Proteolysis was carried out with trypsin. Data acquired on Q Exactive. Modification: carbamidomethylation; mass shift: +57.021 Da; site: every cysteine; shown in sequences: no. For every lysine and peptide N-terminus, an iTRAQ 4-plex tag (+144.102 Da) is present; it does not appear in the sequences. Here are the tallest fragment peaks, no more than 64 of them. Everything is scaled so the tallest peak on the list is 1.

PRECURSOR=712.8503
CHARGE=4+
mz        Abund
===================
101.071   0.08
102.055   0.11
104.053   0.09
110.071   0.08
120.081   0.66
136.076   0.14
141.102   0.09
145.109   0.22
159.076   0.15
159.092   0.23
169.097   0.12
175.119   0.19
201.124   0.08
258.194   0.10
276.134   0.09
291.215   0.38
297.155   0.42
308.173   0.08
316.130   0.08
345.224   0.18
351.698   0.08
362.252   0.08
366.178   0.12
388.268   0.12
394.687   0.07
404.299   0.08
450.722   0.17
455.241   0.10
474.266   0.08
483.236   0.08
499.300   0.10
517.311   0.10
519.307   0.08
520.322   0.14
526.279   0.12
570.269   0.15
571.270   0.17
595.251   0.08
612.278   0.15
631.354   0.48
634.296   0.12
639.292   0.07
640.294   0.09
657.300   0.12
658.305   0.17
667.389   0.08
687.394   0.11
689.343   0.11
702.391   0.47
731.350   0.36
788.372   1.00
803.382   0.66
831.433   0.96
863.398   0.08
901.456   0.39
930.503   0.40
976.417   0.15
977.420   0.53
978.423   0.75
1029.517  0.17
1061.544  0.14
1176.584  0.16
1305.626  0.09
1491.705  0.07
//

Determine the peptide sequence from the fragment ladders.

Since the precursor at m/z 712.8503 has charge 4+, its neutral mass is 2847.372 Da.

Start at 19.018 (water plus a proton) and follow the y series from the C-terminus:
y1 175.119: +156.101 = R
y3 345.224: +170.105 = possibly A + V, or G + L/I
y4 474.266: +129.042 = E
y5 634.296: +160.030 = C(+57.02)
y6 731.350: +97.054 = P
y7 788.372: +57.022 = G
y8 901.456: +113.084 = L/I
y9 1029.517: +128.061 = Q
y10 1176.584: +147.067 = F
y11 1305.626: +129.042 = E
y12 1491.705: +186.079 = W
From the end of the y ladder to the whole peptide (MH+): 1356.67 = a gap, left open

b ladder, read from the N-terminal end, beginning with a proton (1.007):
b1 258.194: +257.187 = L/I with the terminal +144.10
b? 517.311: +259.117 = possibly C(+57.02) + V, or M + Q
b? 631.354: +114.043 = N
b? 702.391: +71.037 = A
b? 831.433: +129.042 = E
b? 930.503: +99.070 = V
b? 1061.544: +131.041 = M

Across the two ladders, b 1061.544 to the complement of y 1491.705: 296.14 = a gap, left open

From these steps alone: L(259.117 Da)NAEVM(296.14 Da)WEFQLGPCE(170.105 Da)R. Each L may be isoleucine.

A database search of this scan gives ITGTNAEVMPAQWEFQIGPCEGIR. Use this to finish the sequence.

259.117: TGT, 259.117 by calculation
296.14: PAQ, 296.148 by calculation
170.105: GI, 170.106 by calculation
The peptide's calculated mass is 2847.381 Da.

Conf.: 0.99
Matched peaks:
788.372: y7
831.433: b7
120.081: imm. F
631.354: b5
702.391: b6
297.155: int PAQ
930.503: b8
901.456: y8
731.350: y6
159.092: imm. W
145.109: cleaved tag
175.119: y1
345.224: y3
1029.517: y9
1176.584: y10
612.278: int PAQWE
159.076: int TG
1061.544: b9
169.097: int PA
388.268: a3
366.178: y6²⁺
634.296: y5
102.055: imm. E
517.311: b4
499.300: b4-H2O
258.194: b1
104.053: imm. M
1305.626: y11
141.102: int PA-CO
276.134: int FQ
101.071: imm. Q
316.130: int WE
483.236: int PAQW
474.266: y4
394.687: y7²⁺
1491.705: y12